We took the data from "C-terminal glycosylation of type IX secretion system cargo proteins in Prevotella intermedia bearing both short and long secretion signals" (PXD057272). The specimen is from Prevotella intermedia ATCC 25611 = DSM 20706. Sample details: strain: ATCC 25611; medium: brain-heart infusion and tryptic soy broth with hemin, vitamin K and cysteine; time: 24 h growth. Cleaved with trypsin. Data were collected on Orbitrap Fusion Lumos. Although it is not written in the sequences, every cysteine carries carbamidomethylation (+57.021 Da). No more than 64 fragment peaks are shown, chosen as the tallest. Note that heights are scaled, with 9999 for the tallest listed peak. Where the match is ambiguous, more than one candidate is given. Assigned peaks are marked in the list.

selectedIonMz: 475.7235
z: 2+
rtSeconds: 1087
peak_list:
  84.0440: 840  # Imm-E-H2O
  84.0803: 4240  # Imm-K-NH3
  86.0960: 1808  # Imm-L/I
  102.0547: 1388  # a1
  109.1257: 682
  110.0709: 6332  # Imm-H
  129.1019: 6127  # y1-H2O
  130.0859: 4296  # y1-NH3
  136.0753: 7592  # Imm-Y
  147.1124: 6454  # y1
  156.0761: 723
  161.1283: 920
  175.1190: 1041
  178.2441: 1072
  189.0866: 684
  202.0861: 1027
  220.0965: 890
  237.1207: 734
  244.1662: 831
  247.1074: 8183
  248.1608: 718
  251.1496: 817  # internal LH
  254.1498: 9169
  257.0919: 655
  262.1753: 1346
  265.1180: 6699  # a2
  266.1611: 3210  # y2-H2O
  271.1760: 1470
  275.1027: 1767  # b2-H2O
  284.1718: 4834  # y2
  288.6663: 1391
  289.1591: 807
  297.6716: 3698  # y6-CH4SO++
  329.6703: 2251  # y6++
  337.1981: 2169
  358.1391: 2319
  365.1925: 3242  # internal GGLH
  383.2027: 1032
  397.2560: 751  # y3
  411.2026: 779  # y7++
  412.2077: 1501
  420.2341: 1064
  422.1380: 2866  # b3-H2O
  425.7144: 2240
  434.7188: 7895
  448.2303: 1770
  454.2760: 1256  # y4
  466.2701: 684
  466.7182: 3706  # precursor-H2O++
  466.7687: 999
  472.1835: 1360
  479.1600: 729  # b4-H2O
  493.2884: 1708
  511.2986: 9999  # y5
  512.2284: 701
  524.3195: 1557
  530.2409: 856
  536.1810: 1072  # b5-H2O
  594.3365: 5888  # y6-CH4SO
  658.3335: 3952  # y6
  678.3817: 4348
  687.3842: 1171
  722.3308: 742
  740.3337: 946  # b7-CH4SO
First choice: EYM(+15.99)GGLHK [firm]
Modifications: oxidation on M3
Precursor mass error: -0.3 ppm
Intensity explained: 59%
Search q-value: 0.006
Measured neutral mass: 949.432 Da
Residues whose order the peaks leave open: none